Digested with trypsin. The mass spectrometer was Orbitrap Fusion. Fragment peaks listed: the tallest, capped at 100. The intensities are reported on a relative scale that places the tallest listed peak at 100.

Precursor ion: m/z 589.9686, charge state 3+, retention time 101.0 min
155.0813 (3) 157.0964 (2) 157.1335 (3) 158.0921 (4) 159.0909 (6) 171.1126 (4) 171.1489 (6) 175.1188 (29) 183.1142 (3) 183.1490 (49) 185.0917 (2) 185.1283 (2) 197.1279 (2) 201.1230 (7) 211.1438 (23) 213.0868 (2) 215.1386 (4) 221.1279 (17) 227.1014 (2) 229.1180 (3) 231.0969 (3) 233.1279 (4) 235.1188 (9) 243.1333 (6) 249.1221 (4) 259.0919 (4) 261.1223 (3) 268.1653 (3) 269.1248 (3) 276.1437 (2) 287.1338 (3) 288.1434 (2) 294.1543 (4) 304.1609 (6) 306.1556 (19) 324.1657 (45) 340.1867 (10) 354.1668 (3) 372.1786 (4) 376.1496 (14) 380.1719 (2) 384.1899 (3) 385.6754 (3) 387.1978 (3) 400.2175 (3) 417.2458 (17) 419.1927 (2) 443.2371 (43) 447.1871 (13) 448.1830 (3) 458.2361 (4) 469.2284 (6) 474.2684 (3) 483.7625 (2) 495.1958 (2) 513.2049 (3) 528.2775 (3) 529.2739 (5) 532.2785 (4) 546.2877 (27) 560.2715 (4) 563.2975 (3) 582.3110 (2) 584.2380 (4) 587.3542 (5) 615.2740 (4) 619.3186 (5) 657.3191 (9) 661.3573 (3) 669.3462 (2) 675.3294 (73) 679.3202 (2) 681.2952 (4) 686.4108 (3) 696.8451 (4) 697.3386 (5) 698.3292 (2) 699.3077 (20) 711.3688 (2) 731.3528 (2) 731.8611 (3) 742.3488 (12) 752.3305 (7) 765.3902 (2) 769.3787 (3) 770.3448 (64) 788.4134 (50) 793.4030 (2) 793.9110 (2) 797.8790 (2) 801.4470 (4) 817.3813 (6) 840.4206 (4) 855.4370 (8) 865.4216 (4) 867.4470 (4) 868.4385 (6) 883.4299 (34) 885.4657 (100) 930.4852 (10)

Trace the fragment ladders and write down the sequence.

A precursor at m/z 589.9686 with charge 3+ means a neutral mass of 1766.884 Da.

The y-ion series, read from the C-terminus, with a start of 19.018 (water plus a proton):
y1 175.1188: +156.1010 = R
y2 304.1609: +129.0421 = E
y3 417.2458: +113.0849 = L/I
y4 546.2877: +129.0419 = E
y5 675.3294: +129.0417 = E
y6 788.4134: +113.0840 = L/I
y7 885.4657: +97.0523 = P
Difference between MH+ and the last y ion: 882.43 = a gap (residues unknown)

b series, N-terminal end first, starting from the mass of a proton (1.007):
b? 324.1657: +323.1584 = a gap (residues unknown)
b? 699.3077: +375.1420 = a gap (residues unknown)
b? 770.3448: +71.0371 = A
b? 883.4299: +113.0851 = L/I

Partial sequence: {323.1584}{375.1420}ALPLEELER. I and L are not distinguished.

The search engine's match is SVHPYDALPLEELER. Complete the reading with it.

323.1584 = SVH (calculated 323.159)
375.1420 = PYD (calculated 375.143)
Whole peptide: calculated 1766.884 Da, measured 1766.884.

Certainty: 99%
Matched peaks: y7 = 885.4657; y5 = 675.3294; b7 = 770.3448; y6 = 788.4134; int. LP-CO = 183.1490; b3 = 324.1657; y7++ = 443.2371; b8 = 883.4299; y1 = 175.1188; y4 = 546.2877; int. LP = 211.1438; b6 = 699.3077; b3-H2O = 306.1556; y3 = 417.2458; int. PYD = 376.1496; int. PYDA = 447.1871; a7 = 742.3488; int. PLE = 340.1867; y5-H2O = 657.3191; int. HP = 235.1188; a8 = 855.4370; b7-H2O = 752.3305; y2 = 304.1609; int. LE = 243.1333; int. PLEE = 469.2284; y7-NH3 = 868.4385; int. LEE = 372.1786; int. EE = 259.0919; b8-H2O = 865.4216; int. LE-CO = 215.1386; int. PY-CO = 233.1279; b6-H2O = 681.2952; y1-NH3 = 158.0921; int. PYDAL = 560.2715; y7-H2O = 867.4470; y4-H2O = 528.2775; y2-NH3 = 287.1338; int. HPYD = 513.2049; y3-NH3 = 400.2175; int. AL-CO = 157.1335; b7++ = 385.6754; int. PY = 261.1223; int. LEE-H2O = 354.1668; int. EE-CO = 231.0969; int. PLEEL = 582.3110; int. AL = 185.1283